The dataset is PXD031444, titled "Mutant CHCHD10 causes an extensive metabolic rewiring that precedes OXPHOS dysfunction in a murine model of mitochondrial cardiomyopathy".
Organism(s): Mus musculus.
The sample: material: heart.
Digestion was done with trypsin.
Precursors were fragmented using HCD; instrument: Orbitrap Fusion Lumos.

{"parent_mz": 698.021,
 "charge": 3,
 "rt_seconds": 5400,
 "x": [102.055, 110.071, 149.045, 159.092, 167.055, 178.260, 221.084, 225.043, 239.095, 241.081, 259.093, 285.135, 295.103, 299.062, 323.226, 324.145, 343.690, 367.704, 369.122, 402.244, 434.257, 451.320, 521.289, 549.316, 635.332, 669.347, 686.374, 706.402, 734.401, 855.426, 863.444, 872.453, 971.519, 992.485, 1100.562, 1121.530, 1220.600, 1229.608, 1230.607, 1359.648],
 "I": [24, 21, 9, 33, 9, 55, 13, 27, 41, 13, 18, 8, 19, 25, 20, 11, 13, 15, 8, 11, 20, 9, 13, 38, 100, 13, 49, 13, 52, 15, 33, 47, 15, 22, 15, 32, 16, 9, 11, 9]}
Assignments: 402.244 y3, 549.316 y4, 686.374 y5, 343.690 y5²⁺, 872.453 y6, 971.519 y7, 1100.562 y8, 1229.608 y9, 434.257 b1, 521.289 b2, 635.332 b3, 734.401 b4, 863.444 b5, 992.485 b6, 1121.530 b7, 1220.600 b8, 669.347 y5-NH3, 855.426 y6-NH3, 706.402 a4, 241.081 int. EE-H2O, 259.093 int. EE, 285.135 int. HF, 324.145 int. WH, 102.055 imm E, 110.071 imm H, 159.092 imm W, 1230.607 y9 M+1
Best candidate: (tmtpro)-ESNVEEEVWHFLRN (prob. 99%)
Modifications: a TMTpro tag on the N-terminus | Elemental formula: C87[13C]7H139N23[15N]2O29 | Calculated monoisotopic mass: 2091.0346 Da | Intensity explained: 72% | Cleavages seen: 11 of 13 | From protein: Inorganic pyrophosphatase 2, mitochondrial (Ppa2, Q91VM9) | Location: 317-330 | Precursor neutral mass: 2091.041 Da